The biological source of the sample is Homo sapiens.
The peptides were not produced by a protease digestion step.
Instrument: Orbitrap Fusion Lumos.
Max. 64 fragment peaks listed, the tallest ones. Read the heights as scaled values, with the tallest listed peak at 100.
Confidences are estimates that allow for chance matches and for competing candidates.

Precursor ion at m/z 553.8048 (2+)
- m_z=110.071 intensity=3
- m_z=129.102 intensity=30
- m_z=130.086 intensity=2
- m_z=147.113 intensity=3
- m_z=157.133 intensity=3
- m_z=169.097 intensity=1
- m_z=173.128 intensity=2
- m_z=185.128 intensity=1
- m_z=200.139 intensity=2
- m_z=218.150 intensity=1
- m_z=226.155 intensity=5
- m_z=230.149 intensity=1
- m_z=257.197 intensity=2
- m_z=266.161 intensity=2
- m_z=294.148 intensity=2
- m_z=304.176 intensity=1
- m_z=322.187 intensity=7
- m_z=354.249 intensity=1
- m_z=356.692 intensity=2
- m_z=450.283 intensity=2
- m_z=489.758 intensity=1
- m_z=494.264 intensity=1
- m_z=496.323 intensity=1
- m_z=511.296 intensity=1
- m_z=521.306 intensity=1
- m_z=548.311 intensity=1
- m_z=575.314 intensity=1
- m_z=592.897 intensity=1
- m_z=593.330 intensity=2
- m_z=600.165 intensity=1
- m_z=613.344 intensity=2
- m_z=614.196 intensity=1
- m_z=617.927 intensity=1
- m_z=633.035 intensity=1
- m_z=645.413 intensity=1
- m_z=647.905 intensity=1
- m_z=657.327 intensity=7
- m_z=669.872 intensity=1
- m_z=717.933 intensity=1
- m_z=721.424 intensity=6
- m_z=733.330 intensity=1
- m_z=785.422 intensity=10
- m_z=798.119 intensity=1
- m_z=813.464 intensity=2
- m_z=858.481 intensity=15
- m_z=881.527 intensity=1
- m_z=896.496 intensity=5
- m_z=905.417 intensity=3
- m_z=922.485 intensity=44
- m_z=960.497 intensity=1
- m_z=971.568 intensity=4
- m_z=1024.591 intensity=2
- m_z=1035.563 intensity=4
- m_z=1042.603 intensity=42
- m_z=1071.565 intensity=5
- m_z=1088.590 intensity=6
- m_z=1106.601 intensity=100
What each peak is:
mz,ion
147.113,y1
294.148,y2
494.264,y4
657.327,y5
785.422,y6
922.485,y7
1035.563,y8
185.128,b2
322.187,b3
450.283,b4
613.344,b5
813.464,b7
960.497,b8
129.102,y1-18
130.086,y1-17
230.149,y2-64
593.330,y5-64
721.424,y6-64
858.481,y7-64
971.568,y8-64
304.176,b3-18
896.496,b8-64
157.133,a2
1106.601,precursor
110.071,imm. H
Peptide call: ALHKYSLM[Oxidation]K
Estimated probability: 99%
Molecular formula: C50H83N13O13S; Calculated mass: 1105.5954 Da; Precursor mass error: -0.3 ppm; Matched intensity: 73%; Bond coverage: 7 of 8; Protein match: Sorting nexin-8 (SNX8, Q9Y5X2); Location: 345-353; Neutral mass: 1105.595 Da; Order taken from the database: S6-L7